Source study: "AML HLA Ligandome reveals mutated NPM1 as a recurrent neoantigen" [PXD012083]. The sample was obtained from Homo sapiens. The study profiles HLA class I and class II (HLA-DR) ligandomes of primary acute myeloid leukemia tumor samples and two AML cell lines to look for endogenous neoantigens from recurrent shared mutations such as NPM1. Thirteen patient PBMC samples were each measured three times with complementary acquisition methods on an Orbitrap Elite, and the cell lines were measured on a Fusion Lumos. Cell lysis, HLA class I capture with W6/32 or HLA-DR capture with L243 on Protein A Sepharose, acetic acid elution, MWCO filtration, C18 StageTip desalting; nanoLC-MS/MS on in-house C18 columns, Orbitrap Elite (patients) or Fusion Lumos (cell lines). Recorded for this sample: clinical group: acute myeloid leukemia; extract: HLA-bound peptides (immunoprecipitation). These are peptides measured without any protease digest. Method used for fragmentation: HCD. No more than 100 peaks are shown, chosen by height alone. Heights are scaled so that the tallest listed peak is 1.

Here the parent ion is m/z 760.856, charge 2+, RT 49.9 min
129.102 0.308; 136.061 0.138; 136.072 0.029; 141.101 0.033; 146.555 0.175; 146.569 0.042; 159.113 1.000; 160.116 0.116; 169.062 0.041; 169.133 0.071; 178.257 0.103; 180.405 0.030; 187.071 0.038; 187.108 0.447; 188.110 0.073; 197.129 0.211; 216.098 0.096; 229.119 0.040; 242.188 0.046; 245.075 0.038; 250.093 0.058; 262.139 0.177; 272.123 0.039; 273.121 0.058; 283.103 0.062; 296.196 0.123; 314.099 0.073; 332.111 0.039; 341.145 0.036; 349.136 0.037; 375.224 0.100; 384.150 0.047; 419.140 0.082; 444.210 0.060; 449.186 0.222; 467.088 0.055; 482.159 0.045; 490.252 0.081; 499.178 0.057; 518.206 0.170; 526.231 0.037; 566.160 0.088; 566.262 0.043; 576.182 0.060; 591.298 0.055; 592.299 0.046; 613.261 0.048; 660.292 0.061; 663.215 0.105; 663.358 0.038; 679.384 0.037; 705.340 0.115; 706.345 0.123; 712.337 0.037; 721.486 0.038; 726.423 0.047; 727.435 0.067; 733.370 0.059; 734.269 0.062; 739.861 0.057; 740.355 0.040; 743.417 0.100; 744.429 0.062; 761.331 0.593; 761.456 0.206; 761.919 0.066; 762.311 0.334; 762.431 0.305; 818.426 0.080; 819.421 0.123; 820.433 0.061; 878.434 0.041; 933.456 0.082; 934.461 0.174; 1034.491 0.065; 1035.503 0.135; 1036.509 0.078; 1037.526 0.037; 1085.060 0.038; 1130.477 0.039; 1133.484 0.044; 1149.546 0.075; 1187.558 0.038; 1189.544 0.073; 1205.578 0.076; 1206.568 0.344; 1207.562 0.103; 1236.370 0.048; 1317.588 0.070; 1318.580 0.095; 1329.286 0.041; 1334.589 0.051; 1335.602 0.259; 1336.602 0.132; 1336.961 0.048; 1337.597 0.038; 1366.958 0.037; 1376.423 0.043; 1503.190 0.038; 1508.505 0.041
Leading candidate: SVEGNTDINTDLKD
Confidence: 99%
Formula: C61H101N17O28; Explained intensity: 28%; Bonds covered: 10 of 13; Protein: DNA-binding protein SATB1 (SATB1, Q01826); Location: 750-763; Species: Homo sapiens; Precursor neutral mass: 1519.697 Da; Stretches of unproven order: S1-V2, G4-N5, K13-D14
Fragment matches: 159.113 (a2); 160.116 (a2+i); 187.108 (b2); 188.110 (b2+i); 262.139 (y2); 273.121 (internal-GNT); 375.224 (y3); 444.210 (internal-NTDI); 490.252 (y4); 566.262 (y10-17(2+)); 591.298 (y5); 705.340 (y6); 818.426 (y7); 933.456 (y8); 1034.491 (y9); 1187.558 (y11-18); 1205.578 (y11); 1317.588 (y12-17); 1318.580 (y12-17+i); 1334.589 (y12)